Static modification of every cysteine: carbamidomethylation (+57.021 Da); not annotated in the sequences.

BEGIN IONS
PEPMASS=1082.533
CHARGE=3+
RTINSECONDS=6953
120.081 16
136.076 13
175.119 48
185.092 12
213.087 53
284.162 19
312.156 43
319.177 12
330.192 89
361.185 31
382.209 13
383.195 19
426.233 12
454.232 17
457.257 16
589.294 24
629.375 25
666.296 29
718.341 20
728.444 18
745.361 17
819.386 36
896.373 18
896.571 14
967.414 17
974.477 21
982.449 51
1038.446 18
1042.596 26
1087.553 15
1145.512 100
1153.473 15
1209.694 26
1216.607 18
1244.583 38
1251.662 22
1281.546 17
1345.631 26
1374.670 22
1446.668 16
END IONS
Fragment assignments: 120.08 (F immonium), 136.08 (Y immonium), 175.12 (y1), 185.09 (PD-CO internal), 213.09 (PD internal), 312.16 (PDV internal), 361.19 (y3), 383.20 (PDVA internal), 454.23 (PDVAA internal), 589.29 (y5), 718.34 (y6), 745.36 (b8-H2O), 819.39 (y7), 982.45 (y8), 1145.51 (y9), 1244.58 (y10), 1345.63 (y11), 1446.67 (y12)
Top candidate: AAGFTVTDVGNLSLPDVAATTVYYTEVEGER
How sure: very likely, 90%
Modified residues: none
Theoretical neutral mass: 3244.5776 Da
Matched intensity: 55%
Backbone bonds with an ion: 10 of 30
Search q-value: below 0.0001
Protein: Vesiculogenesis and immune response regulator (virR, P96277)
Measured neutral mass: 3244.577 Da
Residues the ladder does not order: A1-A19, V27-E28, G29-E30
Likely interfering peptide: DVADHQTEAADQIASYDDM(ox)LNSLVQAALAR (3+), giving 629.38 (y6), 728.44 (y7), 896.37 (b8), 967.41 (b9), 1038.45 (b10), 1042.60 (y10), 1153.47 (b11)

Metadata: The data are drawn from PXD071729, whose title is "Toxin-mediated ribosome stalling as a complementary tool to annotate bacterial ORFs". Source organism: Mycobacterium tuberculosis H37Rv. Digestion was done with trypsin. MS used: Orbitrap Eclipse.